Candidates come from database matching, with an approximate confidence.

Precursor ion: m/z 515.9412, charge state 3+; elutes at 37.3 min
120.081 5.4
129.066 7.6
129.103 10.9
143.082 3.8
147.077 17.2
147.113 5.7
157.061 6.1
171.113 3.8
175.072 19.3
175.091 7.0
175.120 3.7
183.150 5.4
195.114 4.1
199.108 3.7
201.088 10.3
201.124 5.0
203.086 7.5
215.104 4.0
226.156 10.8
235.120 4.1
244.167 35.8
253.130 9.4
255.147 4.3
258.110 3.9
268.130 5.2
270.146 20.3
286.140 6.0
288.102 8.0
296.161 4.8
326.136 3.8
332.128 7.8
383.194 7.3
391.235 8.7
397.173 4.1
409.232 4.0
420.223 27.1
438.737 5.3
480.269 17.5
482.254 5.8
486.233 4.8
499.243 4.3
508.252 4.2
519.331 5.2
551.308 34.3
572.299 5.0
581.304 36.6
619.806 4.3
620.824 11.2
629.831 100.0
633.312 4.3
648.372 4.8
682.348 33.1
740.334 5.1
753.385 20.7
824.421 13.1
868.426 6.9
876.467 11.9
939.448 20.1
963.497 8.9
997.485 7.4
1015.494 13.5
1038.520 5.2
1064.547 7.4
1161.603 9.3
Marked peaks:
mz,ion
147.11,y1 +K
244.17,y2 +P
391.24,y3 +F
519.33,y4 +K
648.37,y5 +E
876.47,y7 +PM
438.74,y7++
963.50,y8 +S
1064.55,y9 +T
1161.60,y10 +P
581.30,y10++
629.83,y11++ +P
420.22,y11+++
175.07,b2 +SS
129.10,y1-H2O
226.16,y2-H2O
572.30,y10-H2O++
620.82,y11-H2O++
157.06,b2-H2O
270.15,b3-H2O
147.08,a2
171.11,internal PT-CO
195.11,internal PP
199.11,internal PT
201.12,internal SL
268.13,internal PTS-H2O
286.14,internal PTS
296.16,internal PPT
383.19,internal PPTS
633.31,internal PMEKF
120.08,Imm-F
Interpretation: SSLPPTSPMEKFPK (confident)
Mods: none
Elemental formula: C70H112N16O21S
Theoretical neutral mass: 1544.7909 Da
Precursor error: +7.0 ppm
Bonds covered: 11 of 13
Protein's organism: Homo sapiens
Observed mass: 1544.802 Da
Stretches of unproven order: P8-M9

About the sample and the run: Taxon: Homo sapiens. Protease: trypsin. Fragmentation | HCD.